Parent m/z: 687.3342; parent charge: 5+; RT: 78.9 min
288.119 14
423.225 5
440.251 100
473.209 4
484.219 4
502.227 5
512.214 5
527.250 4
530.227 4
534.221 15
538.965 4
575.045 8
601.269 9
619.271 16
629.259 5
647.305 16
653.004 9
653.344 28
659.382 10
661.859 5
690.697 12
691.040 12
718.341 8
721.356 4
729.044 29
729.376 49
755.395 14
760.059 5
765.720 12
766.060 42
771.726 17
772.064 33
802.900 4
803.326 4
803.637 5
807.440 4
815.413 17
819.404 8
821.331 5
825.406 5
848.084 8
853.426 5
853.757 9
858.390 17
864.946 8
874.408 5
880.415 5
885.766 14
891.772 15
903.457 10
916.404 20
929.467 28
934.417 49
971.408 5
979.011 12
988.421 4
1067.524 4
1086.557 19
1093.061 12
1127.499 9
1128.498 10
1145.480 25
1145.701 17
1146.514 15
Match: TSQNSELNNMQDLVEDYKKKYEDEINKR isolated at M+1
Confidence: medium, 70%
Alternative assignments: TSQNSELNNMQ[Deamidated]DLVEDYKKKYEDEINKR [very low, 5%]; TSQNSELNN[Deamidated]MQDLVEDYKKKYEDEINKR [very low, 5%]; TSQNSELN[Deamidated]NMQDLVEDYKKKYEDEINKR [very low, 5%]
Organism: Homo sapiens
Measured neutral mass: 3431.635 Da (M+1 peak)
Assignments (top candidate): [(629.259, "b6-H2O"), (653.004, "y15+++"), (653.344, "y10-NH3++"), (659.382, "y5"), (661.859, "y10++"), (690.697, "y16+++"), (729.044, "y17+++"), (729.376, "y17+++ M+1"), (771.726, "y18+++"), (772.064, "y18+++ M+1"), (807.440, "y12++"), (815.413, "y19+++"), (853.426, "y20+++"), (853.757, "y20+++ M+1"), (864.946, "y13++"), (903.457, "y7"), (929.467, "y14++"), (971.408, "b9-NH3"), (979.011, "y15++"), (988.421, "b9"), (1093.061, "y17++")]

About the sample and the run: Organism(s): Homo sapiens. Cleaved with trypsin. Fragmentation type: HCD.